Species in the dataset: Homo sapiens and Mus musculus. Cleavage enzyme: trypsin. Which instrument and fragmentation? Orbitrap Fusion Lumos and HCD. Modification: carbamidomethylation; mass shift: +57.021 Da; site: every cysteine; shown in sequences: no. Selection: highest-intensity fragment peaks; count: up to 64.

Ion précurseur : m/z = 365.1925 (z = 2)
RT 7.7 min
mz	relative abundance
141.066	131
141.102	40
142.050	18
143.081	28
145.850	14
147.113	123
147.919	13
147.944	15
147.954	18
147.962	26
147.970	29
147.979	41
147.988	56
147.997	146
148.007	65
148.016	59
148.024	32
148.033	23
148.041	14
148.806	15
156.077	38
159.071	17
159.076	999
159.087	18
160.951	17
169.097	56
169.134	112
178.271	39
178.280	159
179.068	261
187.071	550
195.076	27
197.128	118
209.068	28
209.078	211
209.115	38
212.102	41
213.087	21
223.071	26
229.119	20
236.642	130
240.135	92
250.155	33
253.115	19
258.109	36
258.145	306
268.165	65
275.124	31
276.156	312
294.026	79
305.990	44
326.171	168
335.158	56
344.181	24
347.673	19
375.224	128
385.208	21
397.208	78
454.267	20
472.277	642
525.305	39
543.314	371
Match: DAAPVEK (fairly high, 90%)
Mods: none | Monoisotopic mass: 728.3705 Da | Precursor mass error: -0.0 ppm | Matched intensity: 69% | Backbone bonds with an ion: 5 of 6 | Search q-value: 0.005 | Observed mass: 728.370 Da
Fragment matches:
141.102 → int(AP-28)
143.081 → int(AA)
147.113 → y1
159.076 → a2
169.097 → int(AP)
169.134 → int(PV-28)
187.071 → b2
197.128 → int(PV)
229.119 → int(VE)
236.642 → y4^2
240.135 → int(AAP)
258.109 → b3
258.145 → y2-18
268.165 → int(APV)
276.156 → y2
326.171 → int(PVE)
375.224 → y3
397.208 → int(APVE)
454.267 → y4-18
472.277 → y4
525.305 → y5-18
543.314 → y5